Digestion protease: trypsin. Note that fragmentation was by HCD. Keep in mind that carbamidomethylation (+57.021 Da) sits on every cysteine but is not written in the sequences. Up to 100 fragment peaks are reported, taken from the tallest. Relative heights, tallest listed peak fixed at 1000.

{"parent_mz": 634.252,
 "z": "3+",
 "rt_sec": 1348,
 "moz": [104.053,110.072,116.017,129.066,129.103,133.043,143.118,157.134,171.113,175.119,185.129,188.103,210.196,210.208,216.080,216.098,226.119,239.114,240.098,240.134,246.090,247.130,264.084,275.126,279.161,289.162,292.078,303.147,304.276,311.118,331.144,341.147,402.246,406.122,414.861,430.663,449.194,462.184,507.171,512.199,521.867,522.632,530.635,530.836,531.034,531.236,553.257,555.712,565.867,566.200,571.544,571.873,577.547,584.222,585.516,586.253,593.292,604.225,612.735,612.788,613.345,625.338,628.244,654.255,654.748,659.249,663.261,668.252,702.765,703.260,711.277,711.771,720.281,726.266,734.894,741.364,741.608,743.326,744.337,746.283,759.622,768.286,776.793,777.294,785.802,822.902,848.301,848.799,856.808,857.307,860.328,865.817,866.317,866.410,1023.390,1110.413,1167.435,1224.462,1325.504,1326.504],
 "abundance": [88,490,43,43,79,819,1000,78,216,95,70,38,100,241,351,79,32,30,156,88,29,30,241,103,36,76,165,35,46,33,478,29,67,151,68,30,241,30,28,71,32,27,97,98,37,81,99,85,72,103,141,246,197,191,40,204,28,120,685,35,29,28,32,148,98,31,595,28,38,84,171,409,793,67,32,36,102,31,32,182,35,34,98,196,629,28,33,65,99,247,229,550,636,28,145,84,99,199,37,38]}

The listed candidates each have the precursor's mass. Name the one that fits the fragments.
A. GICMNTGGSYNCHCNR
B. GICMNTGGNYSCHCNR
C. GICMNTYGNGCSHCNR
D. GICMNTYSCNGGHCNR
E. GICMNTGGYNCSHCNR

A, that is, GICMNTGGSYNCHCNR.

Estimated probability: 99%
Peak assignments:
  175.119 y(1)
  289.162 y(2)
  449.194 y(3)
  586.253 y(4)
  746.283 y(5)
  860.328 y(6)
  430.663 y(6)(2+)
  1023.390 y(7)
  512.199 y(7)(2+)
  1110.413 y(8)
  555.712 y(8)(2+)
  1167.435 y(9)
  584.222 y(9)(2+)
  1224.462 y(10)
  612.735 y(10)(2+)
  1325.504 y(11)
  663.261 y(11)(2+)
  720.281 y(12)(2+)
  785.802 y(13)(2+)
  865.817 y(14)(2+)
  577.547 y(14)(3+)
  171.113 b(2)
  331.144 b(3)
  462.184 b(4)
  604.225 y(10)-NH3(2+)
  654.255 y(11)-H2O(2+)
  654.748 y(11)-NH3(2+)
  711.277 y(12)-H2O(2+)
  711.771 y(12)-NH3(2+)
  776.793 y(13)-H2O(2+)
  777.294 y(13)-NH3(2+)
  856.808 y(14)-H2O(2+)
  857.307 y(14)-NH3(2+)
  143.118 a(2)
  303.147 a(3)
  628.244 parent-H2O(3+)
  188.103 int(NT-CO)
  216.098 int(NT)
  246.090 int(MN)
  264.084 int(CM-CO)
  292.078 int(CM)
  406.122 int(CMN)
  507.171 int(CMNT)
  104.053 immonium M
  110.072 immonium H
  133.043 immonium C(cam)
  866.317 y(14)(2+) 13C
  1326.504 y(11) 13C